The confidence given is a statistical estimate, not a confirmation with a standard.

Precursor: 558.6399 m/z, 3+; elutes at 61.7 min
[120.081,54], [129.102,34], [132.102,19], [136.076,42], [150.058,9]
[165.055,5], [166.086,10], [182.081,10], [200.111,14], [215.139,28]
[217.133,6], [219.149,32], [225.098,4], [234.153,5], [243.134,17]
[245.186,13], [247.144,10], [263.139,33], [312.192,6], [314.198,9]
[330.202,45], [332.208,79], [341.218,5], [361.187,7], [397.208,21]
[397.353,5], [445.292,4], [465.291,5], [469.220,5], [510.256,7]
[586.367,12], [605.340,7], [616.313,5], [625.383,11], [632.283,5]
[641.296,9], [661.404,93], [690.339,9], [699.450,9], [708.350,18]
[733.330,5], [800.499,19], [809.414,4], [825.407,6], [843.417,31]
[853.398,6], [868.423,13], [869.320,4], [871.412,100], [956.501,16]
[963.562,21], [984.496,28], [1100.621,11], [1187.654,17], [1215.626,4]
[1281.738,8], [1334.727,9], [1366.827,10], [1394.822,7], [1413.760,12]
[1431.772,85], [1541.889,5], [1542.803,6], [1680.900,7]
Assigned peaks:
586.367 → y5+
699.450 → y6+ +L
800.499 → y7+ +T
963.562 → y8+ +Y
1100.621 → y9+ +H
1187.654 → y10+ +S
1334.727 → y11+ +F
1431.772 → y12+ +P
243.134 → b2+ +LE
1413.760 → y12-H2O+
1542.803 → y13-H2O+
215.139 → a2+
312.192 → a3+
469.220 → int PFSH
632.283 → int PFSHY
733.330 → int PFSHYT
120.081 → imm(F)
136.076 → imm(Y)
First choice: LEPFSHYTLNVRVV (99%)
Modified residues: none; Chemical formula: C78H120N20O21; Intensity explained: 31%

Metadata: The study's record names Homo sapiens and Human immunodeficiency virus 1. Sample details: strain: CD4.221-C*12:02; material: B lymphoblastoid cells; treatment: HIV-1 NL4-3 PolV472A infection; genotype: virus Pol V472A mutant; time: 3 days post infection; extract: HLA class I peptides (W6/32 immunoprecipitation); fraction: even fraction pool. Which protease was used? None; the peptides were measured undigested. Spectrometer: Q Exactive HF.